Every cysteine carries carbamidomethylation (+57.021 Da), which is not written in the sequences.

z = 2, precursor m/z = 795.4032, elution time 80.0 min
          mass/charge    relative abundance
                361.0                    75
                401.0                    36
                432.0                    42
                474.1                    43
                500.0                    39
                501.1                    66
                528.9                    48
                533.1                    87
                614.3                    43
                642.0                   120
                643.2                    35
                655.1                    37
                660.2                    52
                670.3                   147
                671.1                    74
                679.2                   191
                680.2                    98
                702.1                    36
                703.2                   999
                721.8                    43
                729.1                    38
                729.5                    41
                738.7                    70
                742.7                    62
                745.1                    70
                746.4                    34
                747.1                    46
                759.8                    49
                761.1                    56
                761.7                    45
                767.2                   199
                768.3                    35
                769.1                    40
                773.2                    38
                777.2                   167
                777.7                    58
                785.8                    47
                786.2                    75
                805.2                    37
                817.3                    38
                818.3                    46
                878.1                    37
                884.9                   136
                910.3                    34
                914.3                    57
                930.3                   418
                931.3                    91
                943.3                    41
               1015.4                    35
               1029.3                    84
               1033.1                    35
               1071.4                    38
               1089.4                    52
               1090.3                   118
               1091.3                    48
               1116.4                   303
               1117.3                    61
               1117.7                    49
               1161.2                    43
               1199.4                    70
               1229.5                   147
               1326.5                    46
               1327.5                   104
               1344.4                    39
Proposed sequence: TMQISVYSFTSVAR
Assignment confidence: 0.99
Molecular formula: C70H112N18O22S; Calculated monoisotopic mass: 1588.7919 Da; Mass error: -0.1 ppm; Backbone bonds with an ion: 9 of 13; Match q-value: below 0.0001; Measured neutral mass: 1588.792 Da; Order not fixed by the main ion series: T1-M2, S11-R14
Assigned peaks: 432.0: y4, 533.1: y5, 680.2: y6, 767.2: y7, 930.3: y8, 1029.3: y9, 1116.4: y10, 1229.5: y11, 679.2: y12++, 361.0: b3, 474.1: b4, 660.2: b6, 910.3: b8, 670.3: y12-H2O++, 642.0: b6-H2O, 805.2: b7-H2O, 1326.5: b12-H2O, 1327.5: b12-NH3, 786.2: precursor-H2O++, 768.3: y7 isotope, 931.3: y8 isotope, 1117.3: y10 isotope

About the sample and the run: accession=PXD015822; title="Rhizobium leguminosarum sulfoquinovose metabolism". Derived from Rhizobium cf. leguminosarum. Experimental condition: material: whole cell lysate; treatment: sulfoquinovose. The protease here was trypsin. Tandem mass spectra were obtained on LTQ Orbitrap Elite by means of CID fragmentation. Expect fragment mass errors of up to 0.5 m/z.